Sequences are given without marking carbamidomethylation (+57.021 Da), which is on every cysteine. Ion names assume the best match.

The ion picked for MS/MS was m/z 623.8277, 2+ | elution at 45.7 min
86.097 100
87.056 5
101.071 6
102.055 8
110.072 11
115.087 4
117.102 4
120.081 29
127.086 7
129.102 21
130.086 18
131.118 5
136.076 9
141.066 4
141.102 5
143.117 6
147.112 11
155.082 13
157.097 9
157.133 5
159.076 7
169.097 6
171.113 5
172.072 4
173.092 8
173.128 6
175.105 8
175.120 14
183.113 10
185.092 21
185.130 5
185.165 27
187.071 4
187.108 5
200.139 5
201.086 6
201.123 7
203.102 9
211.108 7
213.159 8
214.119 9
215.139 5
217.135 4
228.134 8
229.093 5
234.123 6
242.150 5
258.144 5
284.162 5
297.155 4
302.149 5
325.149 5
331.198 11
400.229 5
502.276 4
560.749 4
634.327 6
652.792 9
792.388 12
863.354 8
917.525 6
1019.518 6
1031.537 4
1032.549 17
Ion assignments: 147.112 y1, 634.327 y6, 792.388 y8, 1019.518 y11, 228.134 b2, 129.102 y1-H2O, 130.086 y1-NH3, 258.144 y2-H2O, 211.108 b2-NH3, 325.149 b4-NH3, 200.139 a2, 229.093 int(NGG), 86.097 imm(L/I), 87.056 imm(N), 102.055 imm(E)
Putative IDs:
  LNGGLGTGMGLEK (probable)
Modified residues: none
Calculated monoisotopic mass: 1245.6387 Da
Mass error: +1.7 ppm
Intensity explained: 36%

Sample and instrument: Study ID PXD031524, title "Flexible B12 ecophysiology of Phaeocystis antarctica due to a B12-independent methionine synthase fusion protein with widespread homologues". The origin of the sample is Phaeocystis antarctica. Protein digestion was performed with trypsin. Note that the instrument was Q Exactive.